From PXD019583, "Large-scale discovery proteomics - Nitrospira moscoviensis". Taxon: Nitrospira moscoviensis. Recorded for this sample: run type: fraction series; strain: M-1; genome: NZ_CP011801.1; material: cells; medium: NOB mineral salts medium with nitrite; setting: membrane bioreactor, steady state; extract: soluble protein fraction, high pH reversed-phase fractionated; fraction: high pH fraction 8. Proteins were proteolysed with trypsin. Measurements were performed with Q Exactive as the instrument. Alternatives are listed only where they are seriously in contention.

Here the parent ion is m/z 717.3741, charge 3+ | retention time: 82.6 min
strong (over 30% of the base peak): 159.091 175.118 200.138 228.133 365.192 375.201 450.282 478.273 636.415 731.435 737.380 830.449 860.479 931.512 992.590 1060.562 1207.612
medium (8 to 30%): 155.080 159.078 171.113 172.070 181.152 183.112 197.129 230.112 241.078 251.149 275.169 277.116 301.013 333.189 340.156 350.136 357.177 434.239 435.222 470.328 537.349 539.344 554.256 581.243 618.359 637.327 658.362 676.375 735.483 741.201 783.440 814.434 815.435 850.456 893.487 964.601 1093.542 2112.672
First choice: VGAHIPTPGINGDALSDFLQK
Confidence: 99%
PTMs: none; Chemical formula: C96H152N26O30; Precursor mass error: -7.6 ppm; Share of listed intensity explained: 40%; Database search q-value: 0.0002; From protein: Protein translocase subunit SecY (secY, A0A0K2G9W1); Residues: 34-54; Precursor neutral mass: 2149.100 Da
Assigned peaks: a3+ = 200.14, b3+ = 228.13, y2+ = 275.17, internal SDF = 350.14, internal GDAL = 357.18, b4+ = 365.19, a5+ = 450.28, b5+ = 478.27, internal PGINGD = 554.26, b7-H2O+ = 658.36, b7+ = 676.38, y6+ = 737.38, b9+ = 830.45, y7+ = 850.46, y17++ = 893.49, y10+ = 1093.54, y11+ = 1207.61
Further peaks fit a co-eluting peptide: NLFEAELALTGTR, charge 2, m/z 717.88; its peaks: y1+ = 175.12, y3+ = 333.19, b3+ = 375.20, y7+ = 731.44, y8+ = 860.48, y9+ = 931.51, y10+ = 1060.56